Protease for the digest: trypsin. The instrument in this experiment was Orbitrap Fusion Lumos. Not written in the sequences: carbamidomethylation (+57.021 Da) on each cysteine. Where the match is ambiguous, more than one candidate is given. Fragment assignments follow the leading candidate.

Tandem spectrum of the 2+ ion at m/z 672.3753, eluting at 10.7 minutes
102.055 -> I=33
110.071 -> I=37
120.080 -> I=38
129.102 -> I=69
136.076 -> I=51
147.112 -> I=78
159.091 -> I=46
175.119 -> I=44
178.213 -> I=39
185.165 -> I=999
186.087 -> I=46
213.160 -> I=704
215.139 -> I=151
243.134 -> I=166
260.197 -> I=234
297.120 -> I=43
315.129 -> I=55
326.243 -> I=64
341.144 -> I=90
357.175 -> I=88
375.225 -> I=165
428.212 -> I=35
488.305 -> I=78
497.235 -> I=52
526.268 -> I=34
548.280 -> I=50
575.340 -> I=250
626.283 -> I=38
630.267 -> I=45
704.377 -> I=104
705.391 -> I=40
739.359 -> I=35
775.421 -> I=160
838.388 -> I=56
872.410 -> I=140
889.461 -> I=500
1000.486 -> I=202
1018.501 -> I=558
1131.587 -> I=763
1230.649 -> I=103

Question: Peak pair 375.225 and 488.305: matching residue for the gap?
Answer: The separation is 113.080, consistent with leucine or isoleucine (L/I) at residue mass 113.084.

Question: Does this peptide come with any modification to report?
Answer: The answer is no.

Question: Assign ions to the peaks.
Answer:
| m/z | ion |
|---|---|
| 147.112 | y(1) +K |
| 260.197 | y(2) +L |
| 375.225 | y(3) +D |
| 488.305 | y(4) +I |
| 575.340 | y(5) +S |
| 704.377 | y(6) +E |
| 775.421 | y(7) +A |
| 889.461 | y(8) +N |
| 1018.501 | y(9) +E |
| 1131.587 | y(10) +I |
| 1230.649 | y(11) +V |
| 213.160 | b(2) +IV |
| 326.243 | b(3) +I |
| 129.102 | y(1)-H2O |
| 1000.486 | y(9)-H2O |
| 185.165 | a(2) |
| 186.087 | internal NA |
| 215.139 | internal IE-CO |
| 243.134 | internal IE |
| 297.120 | internal ENA-H2O |
| 315.129 | internal ENA |
| 357.175 | internal IEN |
| 428.212 | internal IENA |
| 102.055 | imm E |

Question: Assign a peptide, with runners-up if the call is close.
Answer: IVIENAESIDLK (0.99)

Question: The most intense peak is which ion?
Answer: The ion at m/z 185.165 is a(2), corresponding to the first 2 residues (IV), charge 1+, minus CO.